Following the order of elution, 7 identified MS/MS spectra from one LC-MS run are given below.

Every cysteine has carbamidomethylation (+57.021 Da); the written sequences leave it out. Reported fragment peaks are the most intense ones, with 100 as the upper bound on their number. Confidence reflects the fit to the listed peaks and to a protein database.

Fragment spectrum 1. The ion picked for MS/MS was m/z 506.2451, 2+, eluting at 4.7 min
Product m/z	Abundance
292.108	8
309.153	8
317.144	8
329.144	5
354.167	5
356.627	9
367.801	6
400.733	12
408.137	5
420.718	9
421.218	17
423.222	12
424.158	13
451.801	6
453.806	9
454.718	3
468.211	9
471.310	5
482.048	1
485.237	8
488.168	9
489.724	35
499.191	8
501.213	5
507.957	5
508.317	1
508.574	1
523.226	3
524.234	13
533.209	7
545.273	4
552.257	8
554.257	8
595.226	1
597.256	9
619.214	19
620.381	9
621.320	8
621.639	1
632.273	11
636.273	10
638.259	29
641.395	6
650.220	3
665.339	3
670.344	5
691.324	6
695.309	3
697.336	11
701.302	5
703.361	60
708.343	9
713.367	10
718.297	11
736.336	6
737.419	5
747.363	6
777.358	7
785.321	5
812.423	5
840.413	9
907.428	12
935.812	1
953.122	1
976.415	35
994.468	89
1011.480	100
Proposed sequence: NGHDVNVEK
Estimated probability: 90%
Error: -2.4 ppm
Ions assigned: precursor 1011.480, y6 703.361, b4 424.158, y7 840.413, y7²⁺ 420.718, a7 708.343, b7 736.336, b5 523.226

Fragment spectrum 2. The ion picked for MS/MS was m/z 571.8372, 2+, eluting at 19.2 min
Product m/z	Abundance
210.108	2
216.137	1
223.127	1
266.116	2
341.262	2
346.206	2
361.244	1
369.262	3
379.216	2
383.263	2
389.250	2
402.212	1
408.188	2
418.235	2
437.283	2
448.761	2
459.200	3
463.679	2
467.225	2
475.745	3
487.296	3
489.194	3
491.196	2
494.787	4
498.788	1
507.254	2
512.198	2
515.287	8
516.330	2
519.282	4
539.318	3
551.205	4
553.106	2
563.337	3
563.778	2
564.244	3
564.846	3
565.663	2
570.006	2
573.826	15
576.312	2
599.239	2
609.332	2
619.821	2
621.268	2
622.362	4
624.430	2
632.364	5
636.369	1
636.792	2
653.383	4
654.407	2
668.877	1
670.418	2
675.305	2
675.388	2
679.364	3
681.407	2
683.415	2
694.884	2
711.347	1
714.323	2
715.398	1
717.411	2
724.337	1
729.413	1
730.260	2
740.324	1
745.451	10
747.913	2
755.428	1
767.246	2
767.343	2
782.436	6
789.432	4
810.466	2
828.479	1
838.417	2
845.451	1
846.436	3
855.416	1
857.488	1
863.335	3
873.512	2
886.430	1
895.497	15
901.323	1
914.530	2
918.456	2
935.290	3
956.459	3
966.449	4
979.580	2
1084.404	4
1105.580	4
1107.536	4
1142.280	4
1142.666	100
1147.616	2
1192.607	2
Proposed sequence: RIVFHEITK
Estimated probability: 90%
Error: -0.8 ppm
Ions assigned: precursor 1142.666, b7 895.497, b6 782.436, b5 653.383, b3 369.262, b4 516.330, a3 341.262, y5-H2O 609.332, b5-NH3 636.369, y3 361.244, b8²⁺ 498.788

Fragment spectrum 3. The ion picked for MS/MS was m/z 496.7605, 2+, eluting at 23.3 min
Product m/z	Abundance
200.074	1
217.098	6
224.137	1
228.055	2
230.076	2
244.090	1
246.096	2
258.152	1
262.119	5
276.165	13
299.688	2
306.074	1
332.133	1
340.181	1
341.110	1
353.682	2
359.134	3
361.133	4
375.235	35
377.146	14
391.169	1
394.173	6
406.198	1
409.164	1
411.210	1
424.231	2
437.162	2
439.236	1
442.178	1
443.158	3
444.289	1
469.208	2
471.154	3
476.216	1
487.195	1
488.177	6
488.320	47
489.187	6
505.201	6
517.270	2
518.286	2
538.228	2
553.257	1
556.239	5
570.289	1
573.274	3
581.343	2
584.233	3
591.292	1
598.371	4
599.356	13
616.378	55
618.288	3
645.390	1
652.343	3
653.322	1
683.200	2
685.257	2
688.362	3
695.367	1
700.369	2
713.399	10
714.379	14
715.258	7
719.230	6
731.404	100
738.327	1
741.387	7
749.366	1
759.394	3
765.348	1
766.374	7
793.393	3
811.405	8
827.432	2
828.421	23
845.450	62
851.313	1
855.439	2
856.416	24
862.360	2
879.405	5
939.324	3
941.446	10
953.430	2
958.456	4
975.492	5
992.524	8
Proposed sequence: FNDQLVTR
Estimated probability: 99%
Error: -2.3 ppm
Ions assigned: y6 731.404, y7 845.450, y5 616.378, y4 488.320, y3 375.235, y7-NH3 828.421, b3 377.146, y6-NH3 714.379, y5-NH3 599.356, y2 276.165, y6-H2O 713.399, b4-NH3 488.177, b4 505.201, b2 262.119, y5-H2O 598.371, b5 618.288, b3-H2O 359.134, y7-H2O 827.432, int(ND) 230.076, y5-H2O²⁺ 299.688, b4-H2O 487.195

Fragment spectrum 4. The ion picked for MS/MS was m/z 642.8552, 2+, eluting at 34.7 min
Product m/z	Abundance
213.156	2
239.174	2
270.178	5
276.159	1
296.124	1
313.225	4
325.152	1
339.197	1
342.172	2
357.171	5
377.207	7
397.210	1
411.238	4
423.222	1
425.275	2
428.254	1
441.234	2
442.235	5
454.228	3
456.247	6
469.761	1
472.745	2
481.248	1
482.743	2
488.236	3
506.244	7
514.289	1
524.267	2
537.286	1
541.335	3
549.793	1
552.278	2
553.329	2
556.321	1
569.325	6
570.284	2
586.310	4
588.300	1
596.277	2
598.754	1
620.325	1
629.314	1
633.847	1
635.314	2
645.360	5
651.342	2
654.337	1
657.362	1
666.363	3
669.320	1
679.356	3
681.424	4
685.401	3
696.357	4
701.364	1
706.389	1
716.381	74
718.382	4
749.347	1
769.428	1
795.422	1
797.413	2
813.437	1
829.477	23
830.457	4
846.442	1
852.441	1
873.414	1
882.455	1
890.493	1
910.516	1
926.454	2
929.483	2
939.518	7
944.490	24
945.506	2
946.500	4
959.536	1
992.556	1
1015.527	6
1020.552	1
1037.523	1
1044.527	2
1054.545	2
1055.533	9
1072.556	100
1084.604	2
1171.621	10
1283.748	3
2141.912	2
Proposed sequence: IVGADLPLETEK
Estimated probability: 99%
Error: -1.1 ppm
Ions assigned: y10 1072.556, y6 716.381, y8 944.490, y7 829.477, y11 1171.621, y10-NH3 1055.533, y3 377.207, y4 506.244, b5 456.247, y9 1015.527, b6 569.325, b3 270.178, y11²⁺ 586.310, a6 541.335, y4-H2O 488.236, b2 213.156, int(PLET) 441.234, y8²⁺ 472.745, y10-H2O 1054.545, y2 276.159, int(ADLP) 397.210, precursor-H2O²⁺ 633.847, b9-H2O 890.493

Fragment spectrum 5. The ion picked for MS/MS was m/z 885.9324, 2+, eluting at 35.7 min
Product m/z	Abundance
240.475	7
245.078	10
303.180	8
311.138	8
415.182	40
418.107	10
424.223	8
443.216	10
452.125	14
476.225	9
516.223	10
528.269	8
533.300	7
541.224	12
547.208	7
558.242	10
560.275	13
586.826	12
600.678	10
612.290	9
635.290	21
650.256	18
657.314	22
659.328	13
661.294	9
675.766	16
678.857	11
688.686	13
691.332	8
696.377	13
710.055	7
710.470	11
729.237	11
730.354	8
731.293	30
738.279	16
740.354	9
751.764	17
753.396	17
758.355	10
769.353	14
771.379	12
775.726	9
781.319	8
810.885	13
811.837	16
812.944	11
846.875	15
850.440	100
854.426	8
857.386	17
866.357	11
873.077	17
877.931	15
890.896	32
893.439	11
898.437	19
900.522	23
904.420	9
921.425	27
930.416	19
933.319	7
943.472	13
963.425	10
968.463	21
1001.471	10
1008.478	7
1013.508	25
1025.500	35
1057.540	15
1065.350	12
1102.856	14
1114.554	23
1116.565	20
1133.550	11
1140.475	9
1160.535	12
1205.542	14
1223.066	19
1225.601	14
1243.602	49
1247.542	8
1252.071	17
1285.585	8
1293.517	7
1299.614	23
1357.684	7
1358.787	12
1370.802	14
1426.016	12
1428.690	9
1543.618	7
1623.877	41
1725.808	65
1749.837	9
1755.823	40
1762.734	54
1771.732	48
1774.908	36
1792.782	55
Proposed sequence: VDEAIETYPGYSLTGR
Estimated probability: 99%
Error: +1.7 ppm
Ions assigned: y8 850.440, y11 1243.602, b4 415.182, b8 921.425, y9 1013.508, y10 1114.554, b6 657.314, y7 753.396, y11-H2O 1225.601, y6 696.377, b7 758.355, int(EAIE) 443.216, b7-H2O 740.354, b5 528.269, y5 533.300

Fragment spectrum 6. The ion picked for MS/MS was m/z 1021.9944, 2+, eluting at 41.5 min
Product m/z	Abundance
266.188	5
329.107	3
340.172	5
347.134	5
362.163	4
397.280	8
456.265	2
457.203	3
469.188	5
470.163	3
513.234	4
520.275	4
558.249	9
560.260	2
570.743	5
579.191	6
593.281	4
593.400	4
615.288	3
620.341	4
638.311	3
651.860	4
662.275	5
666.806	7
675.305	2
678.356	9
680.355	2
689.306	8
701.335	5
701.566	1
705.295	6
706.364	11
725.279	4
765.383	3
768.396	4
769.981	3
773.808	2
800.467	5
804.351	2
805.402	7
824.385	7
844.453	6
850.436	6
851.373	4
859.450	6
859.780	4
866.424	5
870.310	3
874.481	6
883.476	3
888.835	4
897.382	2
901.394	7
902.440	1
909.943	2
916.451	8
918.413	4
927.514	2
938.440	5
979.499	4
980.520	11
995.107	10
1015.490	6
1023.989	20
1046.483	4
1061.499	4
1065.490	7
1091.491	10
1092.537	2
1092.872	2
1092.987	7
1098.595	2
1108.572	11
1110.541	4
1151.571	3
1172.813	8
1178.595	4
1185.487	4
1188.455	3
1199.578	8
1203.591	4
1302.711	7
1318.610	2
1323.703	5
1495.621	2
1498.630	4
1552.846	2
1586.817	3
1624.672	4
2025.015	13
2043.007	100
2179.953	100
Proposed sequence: VNDQTYTLEITSGTIEMK
Estimated probability: 90%
Error: -6.6 ppm
Ions assigned: y10 1108.572, y6 678.356, b5 558.249, y8 866.424, y9 979.499, b9-H2O 1046.483, b8-NH3 918.413, y4 520.275, b4 457.203, y7 765.383, y14 1586.817, b7-H2O 804.351

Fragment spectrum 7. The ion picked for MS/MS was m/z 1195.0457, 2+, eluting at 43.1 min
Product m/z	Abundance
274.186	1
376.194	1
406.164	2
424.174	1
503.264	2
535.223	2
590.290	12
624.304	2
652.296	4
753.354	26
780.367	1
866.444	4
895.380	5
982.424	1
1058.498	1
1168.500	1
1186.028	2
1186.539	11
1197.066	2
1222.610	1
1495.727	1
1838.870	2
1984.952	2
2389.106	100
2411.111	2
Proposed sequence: EFEFVQDSANNELIYSNDVR
Estimated probability: 99%
Error: -4.2 ppm
Ions assigned: precursor 2389.106, y6 753.354, y5 590.290, precursor-NH3²⁺ 1186.539, b7 895.380, y7 866.444, b5 652.296, y4 503.264, precursor-H2O²⁺ 1186.028, b4-H2O 535.223, b3 406.164, a5 624.304, y10 1222.610, y2 274.186, b8 982.424, b6 780.367

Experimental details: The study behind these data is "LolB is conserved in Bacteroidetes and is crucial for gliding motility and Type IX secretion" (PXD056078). Organism(s): Flavobacterium johnsoniae. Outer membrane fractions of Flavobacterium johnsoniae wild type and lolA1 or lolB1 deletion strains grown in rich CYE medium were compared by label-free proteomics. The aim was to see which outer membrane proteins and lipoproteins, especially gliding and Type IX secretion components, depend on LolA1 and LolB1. Digestion enzyme: trypsin. For these measurements the instrument was timsTOF Pro.